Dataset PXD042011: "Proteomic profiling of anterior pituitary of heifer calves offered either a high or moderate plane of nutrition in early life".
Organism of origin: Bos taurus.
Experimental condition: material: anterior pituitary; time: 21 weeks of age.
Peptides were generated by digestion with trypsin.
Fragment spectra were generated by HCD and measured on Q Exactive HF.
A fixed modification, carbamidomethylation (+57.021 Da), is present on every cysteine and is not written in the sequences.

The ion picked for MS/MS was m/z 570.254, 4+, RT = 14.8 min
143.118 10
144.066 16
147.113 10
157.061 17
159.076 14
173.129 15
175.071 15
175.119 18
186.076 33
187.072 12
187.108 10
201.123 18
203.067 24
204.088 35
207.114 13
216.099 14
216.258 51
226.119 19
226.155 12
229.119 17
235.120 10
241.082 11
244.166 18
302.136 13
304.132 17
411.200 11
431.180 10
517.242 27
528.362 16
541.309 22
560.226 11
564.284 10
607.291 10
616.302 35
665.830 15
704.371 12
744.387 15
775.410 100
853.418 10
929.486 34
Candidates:
1) SDVEEDGDTVSQEEDDRKPK (confidence 90%)
Modifications: none
Share of listed intensity explained: 26%
Backbone bonds with an ion: 9 of 19
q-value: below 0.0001
Protein: Calnexin (CANX, A7Z066)
Residues: 555-574
Precursor neutral mass: 2276.987 Da
Assigned peaks: 147.11 -> y1+ | 244.17 -> y2+ | 528.36 -> y4+ | 616.30 -> y10++ | 411.20 -> y10+++ | 665.83 -> y11++ | 203.07 -> b2+ | 302.14 -> b3+ | 431.18 -> b4+ | 560.23 -> b5+ | 226.16 -> y2-H2O+ | 607.29 -> y10-H2O++ | 175.07 -> a2+